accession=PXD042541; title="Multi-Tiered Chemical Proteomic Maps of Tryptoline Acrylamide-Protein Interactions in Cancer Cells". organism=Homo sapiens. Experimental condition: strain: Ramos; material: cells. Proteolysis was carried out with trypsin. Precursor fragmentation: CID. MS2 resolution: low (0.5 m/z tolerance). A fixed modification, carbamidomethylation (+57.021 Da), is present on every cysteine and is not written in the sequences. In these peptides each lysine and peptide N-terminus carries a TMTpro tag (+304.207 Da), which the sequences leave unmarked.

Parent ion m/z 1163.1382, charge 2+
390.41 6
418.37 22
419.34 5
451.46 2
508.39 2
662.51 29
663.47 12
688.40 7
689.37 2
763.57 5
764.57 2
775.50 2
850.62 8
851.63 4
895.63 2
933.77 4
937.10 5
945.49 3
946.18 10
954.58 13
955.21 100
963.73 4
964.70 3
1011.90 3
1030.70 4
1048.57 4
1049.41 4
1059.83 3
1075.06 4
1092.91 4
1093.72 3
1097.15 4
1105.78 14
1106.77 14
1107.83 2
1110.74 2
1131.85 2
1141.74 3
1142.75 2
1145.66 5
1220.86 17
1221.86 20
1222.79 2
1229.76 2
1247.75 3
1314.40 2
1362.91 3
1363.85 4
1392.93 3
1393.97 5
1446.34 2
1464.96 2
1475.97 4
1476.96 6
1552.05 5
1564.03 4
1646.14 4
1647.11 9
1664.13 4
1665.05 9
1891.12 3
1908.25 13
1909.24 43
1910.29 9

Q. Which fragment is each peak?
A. 451.46 y1 +K; 508.39 y2 +G; 662.51 y4 +PG; 763.57 y5 +T; 850.62 y6 +S; 963.73 y7 +L; 1092.91 y8 +E; 1220.86 y10 +GA; 1392.93 y12 +GD; 1908.25 y17; 954.58 y17++; 418.37 b1 +L; 775.50 b4 +PPY; 933.77 b6 +SA; 1105.78 b8 +GD; 1362.91 b11 +GAE; 1475.97 b12 +L; 1891.12 y17-NH3; 390.41 a1; 419.34 b1 13C; 663.47 y4 13C; 764.57 y5 13C; 851.63 y6 13C; 964.70 y7 13C; 1093.72 y8 13C

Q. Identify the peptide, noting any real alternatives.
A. LPPYSAGDGAELSTPGGK (firm, 99%)

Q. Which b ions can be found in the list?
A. b1, b4, b6, b8, b11 and b12.